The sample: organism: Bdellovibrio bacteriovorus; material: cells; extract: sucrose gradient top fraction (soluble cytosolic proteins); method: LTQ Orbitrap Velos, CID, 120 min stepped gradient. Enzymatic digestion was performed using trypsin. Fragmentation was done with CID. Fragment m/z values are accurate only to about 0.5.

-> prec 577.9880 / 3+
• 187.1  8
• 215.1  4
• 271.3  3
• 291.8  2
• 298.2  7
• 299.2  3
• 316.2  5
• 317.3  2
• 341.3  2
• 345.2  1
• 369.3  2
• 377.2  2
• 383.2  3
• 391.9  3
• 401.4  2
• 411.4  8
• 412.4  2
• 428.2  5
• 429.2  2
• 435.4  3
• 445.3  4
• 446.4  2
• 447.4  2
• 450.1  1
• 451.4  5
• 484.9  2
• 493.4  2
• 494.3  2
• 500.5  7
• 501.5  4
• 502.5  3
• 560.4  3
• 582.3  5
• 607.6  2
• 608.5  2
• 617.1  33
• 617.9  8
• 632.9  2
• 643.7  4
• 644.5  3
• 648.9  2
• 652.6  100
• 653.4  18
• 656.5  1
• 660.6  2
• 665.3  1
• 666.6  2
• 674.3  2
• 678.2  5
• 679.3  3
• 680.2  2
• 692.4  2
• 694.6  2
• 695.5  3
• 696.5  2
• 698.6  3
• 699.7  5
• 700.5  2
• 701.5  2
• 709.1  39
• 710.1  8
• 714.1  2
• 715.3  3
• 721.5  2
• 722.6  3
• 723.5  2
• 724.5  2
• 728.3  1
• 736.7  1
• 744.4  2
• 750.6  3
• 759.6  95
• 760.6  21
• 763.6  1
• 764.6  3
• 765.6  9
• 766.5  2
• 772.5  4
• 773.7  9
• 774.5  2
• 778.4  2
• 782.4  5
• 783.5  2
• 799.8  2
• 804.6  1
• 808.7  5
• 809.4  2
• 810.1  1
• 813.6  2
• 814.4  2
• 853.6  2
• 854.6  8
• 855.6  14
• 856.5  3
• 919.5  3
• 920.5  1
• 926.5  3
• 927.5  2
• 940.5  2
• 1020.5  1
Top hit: DVTIAIVTHSLHQAAR
Est. probability: 99%
Other candidates: none
Chemical formula: C75H126N24O23 | Calculated mass: 1730.9428 Da | Explained intensity: 54% | Cleavages seen: 10 of 15 | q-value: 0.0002
Assigned peaks: y4 at 445.3, y5 at 582.3, y6 at 695.5, y7 at 782.4, y8 at 919.5, y10²⁺ at 560.4, y11²⁺ at 617.1, y12²⁺ at 652.6, y13²⁺ at 709.1, y14²⁺ at 759.6, b2 at 215.1, b3 at 316.2, y7-NH3 at 765.6, a2 at 187.1, y4+i at 446.4, y6+i at 696.5, y7-NH3+i at 766.5, y7+i at 783.5, y8+i at 920.5